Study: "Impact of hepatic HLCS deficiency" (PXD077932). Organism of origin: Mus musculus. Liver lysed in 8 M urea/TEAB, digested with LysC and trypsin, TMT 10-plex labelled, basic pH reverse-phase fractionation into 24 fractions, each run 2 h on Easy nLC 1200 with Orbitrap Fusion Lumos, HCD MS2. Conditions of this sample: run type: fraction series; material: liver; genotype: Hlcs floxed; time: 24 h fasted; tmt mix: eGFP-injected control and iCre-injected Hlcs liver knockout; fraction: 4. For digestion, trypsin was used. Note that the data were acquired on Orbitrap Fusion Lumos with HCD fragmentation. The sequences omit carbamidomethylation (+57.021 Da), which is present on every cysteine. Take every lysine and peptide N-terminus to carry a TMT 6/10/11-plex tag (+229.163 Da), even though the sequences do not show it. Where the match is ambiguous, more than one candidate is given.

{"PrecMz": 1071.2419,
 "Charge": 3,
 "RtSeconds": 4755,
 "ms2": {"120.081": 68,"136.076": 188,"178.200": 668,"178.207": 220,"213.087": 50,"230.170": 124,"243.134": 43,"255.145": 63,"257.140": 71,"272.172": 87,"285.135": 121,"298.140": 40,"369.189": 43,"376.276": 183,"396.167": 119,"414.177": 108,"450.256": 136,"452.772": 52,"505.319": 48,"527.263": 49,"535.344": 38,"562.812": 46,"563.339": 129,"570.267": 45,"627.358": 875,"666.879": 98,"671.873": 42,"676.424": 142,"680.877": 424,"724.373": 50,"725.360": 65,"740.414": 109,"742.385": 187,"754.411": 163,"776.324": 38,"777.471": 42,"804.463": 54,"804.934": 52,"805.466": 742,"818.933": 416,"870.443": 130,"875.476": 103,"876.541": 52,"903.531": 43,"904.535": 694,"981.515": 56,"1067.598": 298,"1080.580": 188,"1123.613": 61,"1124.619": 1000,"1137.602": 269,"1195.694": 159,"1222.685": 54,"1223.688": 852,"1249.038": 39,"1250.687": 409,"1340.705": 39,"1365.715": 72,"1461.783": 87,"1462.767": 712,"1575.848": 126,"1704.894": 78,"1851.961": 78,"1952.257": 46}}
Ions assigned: 120.081 is F immonium | 136.076 is Y immonium | 213.087 is int. PD | 230.170 is tag ion | 243.134 is int. LE | 255.145 is y2-NH3 | 257.140 is int. HF-CO | 272.172 is y2 | 285.135 is int. HF | 369.189 is y3-NH3 | 396.167 is int. HFE-H2O | 414.177 is int. HFE | 450.256 is b2 | 527.263 is int. HFEL | 535.344 is a3 | 563.339 is b3 | 627.358 is y6 | 671.873 is b10-H2O^2 | 676.424 is b4 | 680.877 is b10^2 | 725.360 is y7-NH3 | 742.385 is y7 | 754.411 is b11^2 | 777.471 is a5 | 805.466 is b5 | 818.933 is b12^2 | 870.443 is y9 | 875.476 is b13^2 | 876.541 is a6 | 904.535 is b6 | 981.515 is b15^2 | 1067.598 is b7 | 1080.580 is y11 | 1124.619 is b8 | 1137.602 is y12 | 1195.694 is a9 | 1223.688 is b9 | 1250.687 is y13 | 1365.715 is y14 | 1462.767 is y15 | 1575.848 is y16 | 1704.894 is y17 | 1851.961 is y18
First choice: GYILEVYGVHFELPDLGPIGAN[Deamidated]GLANPR
Probability: 99%
Also possible: none found
Mods: deamidation on N22; Share of listed intensity explained: 83%; Bonds covered: 20 of 27; Protein: Homogentisate 1,2-dioxygenase (Hgd, O09173); Protein positions: 198-225; Taxon: Mus musculus; Precursor neutral mass: 3210.704 Da